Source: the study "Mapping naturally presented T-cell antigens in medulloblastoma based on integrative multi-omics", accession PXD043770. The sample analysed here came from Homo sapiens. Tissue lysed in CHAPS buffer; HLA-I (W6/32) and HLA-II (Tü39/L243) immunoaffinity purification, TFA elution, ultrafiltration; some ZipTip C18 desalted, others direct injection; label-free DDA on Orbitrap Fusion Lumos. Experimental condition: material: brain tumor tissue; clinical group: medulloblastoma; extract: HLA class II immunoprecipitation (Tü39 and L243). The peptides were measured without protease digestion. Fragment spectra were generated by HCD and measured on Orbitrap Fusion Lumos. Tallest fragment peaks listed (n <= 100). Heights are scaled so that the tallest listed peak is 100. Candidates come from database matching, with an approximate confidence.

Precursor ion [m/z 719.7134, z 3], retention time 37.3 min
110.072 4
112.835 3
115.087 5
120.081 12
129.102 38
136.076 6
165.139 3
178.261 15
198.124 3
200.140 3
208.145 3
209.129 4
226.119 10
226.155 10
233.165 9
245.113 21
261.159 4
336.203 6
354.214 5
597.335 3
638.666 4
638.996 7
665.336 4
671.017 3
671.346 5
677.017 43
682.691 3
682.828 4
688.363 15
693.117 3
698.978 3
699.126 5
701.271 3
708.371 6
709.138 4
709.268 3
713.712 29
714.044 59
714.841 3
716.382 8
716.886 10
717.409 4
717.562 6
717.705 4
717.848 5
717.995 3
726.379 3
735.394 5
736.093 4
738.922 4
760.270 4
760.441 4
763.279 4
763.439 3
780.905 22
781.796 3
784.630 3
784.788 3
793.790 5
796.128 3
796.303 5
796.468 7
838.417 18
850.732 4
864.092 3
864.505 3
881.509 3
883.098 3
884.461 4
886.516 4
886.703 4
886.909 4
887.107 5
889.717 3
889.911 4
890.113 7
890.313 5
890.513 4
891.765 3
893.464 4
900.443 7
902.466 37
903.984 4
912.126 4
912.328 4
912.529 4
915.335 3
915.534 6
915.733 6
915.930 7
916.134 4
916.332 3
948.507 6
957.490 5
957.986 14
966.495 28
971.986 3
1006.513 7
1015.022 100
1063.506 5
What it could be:
1. KPQKDEVLRYPDRSLSPE [firm]
Modifications: none | Intensity explained: 60% | Bonds covered: 10 of 17 | Species: Homo sapiens | Order not shown by the fragments: V7-R9, P11-D12, R13-S16, P17-E18
Labelled peaks: y2+ = 245.113; y6+ = 688.363; y8+ = 900.443; y9+ = 1063.506; y12++ = 716.382; y13++ = 780.905; y14++ = 838.417; y15++ = 902.466; y16++ = 966.495; y17++ = 1015.022; y17+++ = 677.017; b2+ = 226.155; b3+ = 354.214; b5+ = 597.335; b6+ = 726.379; b12++ = 735.394; y15-H2O++ = 893.464; y16-H2O++ = 957.490; y16-NH3++ = 957.986; y17-NH3++ = 1006.513; b2-H2O+ = 208.145; b2-NH3+ = 209.129; b3-H2O+ = 336.203; b6-H2O+ = 708.371; b16-NH3++ = 948.507; precursor-H2O+++ = 713.712; precursor-NH3+++ = 714.044; int PQ-CO = 198.124; int PQ = 226.119; imm(Y) = 136.076; y12++ iso1 = 716.886